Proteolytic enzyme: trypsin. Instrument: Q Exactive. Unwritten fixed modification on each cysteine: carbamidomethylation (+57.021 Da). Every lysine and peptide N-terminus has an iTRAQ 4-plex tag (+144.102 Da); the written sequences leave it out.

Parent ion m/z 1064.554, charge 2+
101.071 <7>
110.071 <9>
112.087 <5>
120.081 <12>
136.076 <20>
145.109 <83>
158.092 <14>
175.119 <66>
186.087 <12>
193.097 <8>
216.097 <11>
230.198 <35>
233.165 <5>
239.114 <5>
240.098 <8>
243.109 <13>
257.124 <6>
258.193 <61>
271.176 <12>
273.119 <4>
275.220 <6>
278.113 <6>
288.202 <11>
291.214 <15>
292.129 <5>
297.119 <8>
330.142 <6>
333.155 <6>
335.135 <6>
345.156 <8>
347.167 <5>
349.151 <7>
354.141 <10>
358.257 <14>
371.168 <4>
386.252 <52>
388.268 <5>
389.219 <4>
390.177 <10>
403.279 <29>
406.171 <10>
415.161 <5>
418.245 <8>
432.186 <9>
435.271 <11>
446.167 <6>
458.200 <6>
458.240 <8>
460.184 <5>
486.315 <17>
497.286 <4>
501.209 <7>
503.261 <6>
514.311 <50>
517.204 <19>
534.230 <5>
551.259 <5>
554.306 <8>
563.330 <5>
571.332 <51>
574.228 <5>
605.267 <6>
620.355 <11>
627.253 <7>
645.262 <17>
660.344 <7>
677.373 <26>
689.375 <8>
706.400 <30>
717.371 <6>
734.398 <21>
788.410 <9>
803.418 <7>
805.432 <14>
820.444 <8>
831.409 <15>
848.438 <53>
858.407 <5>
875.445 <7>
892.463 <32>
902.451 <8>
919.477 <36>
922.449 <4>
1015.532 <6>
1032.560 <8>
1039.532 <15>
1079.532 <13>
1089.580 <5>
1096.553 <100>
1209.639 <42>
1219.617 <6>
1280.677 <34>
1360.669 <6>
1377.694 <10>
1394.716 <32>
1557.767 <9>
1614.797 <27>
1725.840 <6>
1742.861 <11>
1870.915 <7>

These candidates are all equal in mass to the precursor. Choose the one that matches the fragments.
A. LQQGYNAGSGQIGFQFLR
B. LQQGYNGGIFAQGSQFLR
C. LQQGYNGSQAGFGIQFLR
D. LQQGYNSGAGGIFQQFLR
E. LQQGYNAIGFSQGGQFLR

Answer: E (LQQGYNAIGFSQGGQFLR). Matched b and y ions: 18 for A, 16 for B, 16 for C, 16 for D and 26 for E.

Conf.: confident, 99%
Matched peaks:
101.071	imm Q
112.087	imm R-NH3
120.081	imm F
136.076	imm Y
145.109	whole tag
158.092	y1-NH3
175.119	y1
186.087	internal-QG
216.097	internal-SQ
230.198	a1
243.109	internal-QGG
257.124	internal-QQ
258.193	b1
271.176	y2-NH3
273.119	internal-SQG
278.113	internal-YN
288.202	y2
292.129	internal-GFS
330.142	internal-SQGG
333.155	internal-GQF
335.135	internal-GYN
349.151	internal-QGY
358.257	a2
371.168	internal-QGGQ
386.252	b2
389.219	internal-QFL
390.177	internal-GGQF
406.171	internal-GYNA
418.245	y3-NH3
435.271	y3
486.315	a3
497.286	b3-NH3
514.311	b3
554.306	b4-NH3
563.330	y4
571.332	b4
620.355	y5
660.344	y6-NH3
677.373	y6
706.400	a5
717.371	b5-NH3
734.398	b5
788.410	y7-NH3
805.432	y7
820.444	a6
831.409	b6-NH3
848.438	b6
875.445	y8-NH3
892.463	y8
902.451	b7-NH3
919.477	b7
1015.532	b8-NH3
1032.560	b8
1039.532	y9
1079.532	y10-NH3
1089.580	b9
1096.553	y10
1209.639	y11
1219.617	b10-NH3
1280.677	y12
1377.694	y13-NH3
1394.716	y13
1557.767	y14
1614.797	y15
1725.840	y16-NH3
1742.861	y16
1870.915	y17